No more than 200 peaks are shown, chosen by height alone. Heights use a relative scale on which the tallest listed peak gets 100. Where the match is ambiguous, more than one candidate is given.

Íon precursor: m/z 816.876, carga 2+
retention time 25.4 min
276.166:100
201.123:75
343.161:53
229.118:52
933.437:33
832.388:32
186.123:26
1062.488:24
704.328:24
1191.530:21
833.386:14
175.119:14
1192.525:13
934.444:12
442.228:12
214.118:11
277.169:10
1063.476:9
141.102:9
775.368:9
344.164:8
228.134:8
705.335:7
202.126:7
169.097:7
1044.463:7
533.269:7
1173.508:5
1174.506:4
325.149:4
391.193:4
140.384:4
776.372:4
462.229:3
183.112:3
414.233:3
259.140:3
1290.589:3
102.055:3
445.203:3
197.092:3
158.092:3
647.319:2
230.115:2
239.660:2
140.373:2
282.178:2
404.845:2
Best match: DLNVEETGAGNAADTR (firm, 99%)
Mods: none
Monoisotopic mass: 1631.7387 Da
Matched intensity: 93%
Cleavages seen: 13 of 15
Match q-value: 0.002
Annotated peaks:
y1+: 175.119
y2+: 276.166
y3+: 391.193
y4+: 462.229
y5+: 533.269
y7+: 704.328
y8+: 775.368
y9+: 832.388
y10+: 933.437
y11+: 1062.488
y12+: 1191.530
y13+: 1290.589
b2+: 229.118
b3+: 343.161
b4+: 442.228
y1-NH3+: 158.092
y2-NH3+: 259.140
y4-NH3+: 445.203
y11-H2O+: 1044.463
y12-H2O+: 1173.508
b3-H2O+: 325.149
a2+: 201.123
a4+: 414.233
internal NV-CO: 186.123
internal NV: 214.118
internal LN: 228.134
internal TGA: 230.115
Imm-E: 102.055
a2+ iso1: 202.126
y2+ iso1: 277.169
b3+ iso1: 344.164
y7+ iso1: 705.335
y8+ iso1: 776.372
y9+ iso1: 833.386
y10+ iso1: 934.444
y12-H2O+ iso1: 1174.506
y12+ iso1: 1192.525

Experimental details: Peptides were produced with trypsin as the protease. Fragment spectra were generated by HCD and measured on Q Exactive.